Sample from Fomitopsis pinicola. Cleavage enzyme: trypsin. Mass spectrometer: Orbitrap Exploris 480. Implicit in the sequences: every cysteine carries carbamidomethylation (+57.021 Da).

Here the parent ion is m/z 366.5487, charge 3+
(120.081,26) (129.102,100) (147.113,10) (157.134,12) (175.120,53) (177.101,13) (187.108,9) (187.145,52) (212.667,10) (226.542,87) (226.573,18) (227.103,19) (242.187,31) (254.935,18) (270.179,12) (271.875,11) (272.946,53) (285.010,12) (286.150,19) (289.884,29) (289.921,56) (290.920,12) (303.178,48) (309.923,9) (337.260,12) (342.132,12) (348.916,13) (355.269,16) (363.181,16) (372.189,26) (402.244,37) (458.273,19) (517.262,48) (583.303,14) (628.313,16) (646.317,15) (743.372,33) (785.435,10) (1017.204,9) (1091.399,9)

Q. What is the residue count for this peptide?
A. Its length is 9 residues.

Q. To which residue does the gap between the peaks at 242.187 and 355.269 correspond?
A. Observed difference: 113.082. Matching residue: leucine or isoleucine (L/I). Residue mass: 113.084.

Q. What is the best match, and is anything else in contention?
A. LKLPEDVQR - 0.99

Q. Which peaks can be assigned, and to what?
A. y1 = 175.12; b2 = 242.19; y2-17 = 286.15; y2 = 303.18; b3-18 = 337.26; internal PED = 342.13; b3 = 355.27; y6-18^2 = 363.18; y6^2 = 372.19; y3 = 402.24; y5-18 = 628.31; y5 = 646.32; y6 = 743.37

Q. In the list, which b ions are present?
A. b2 and b3.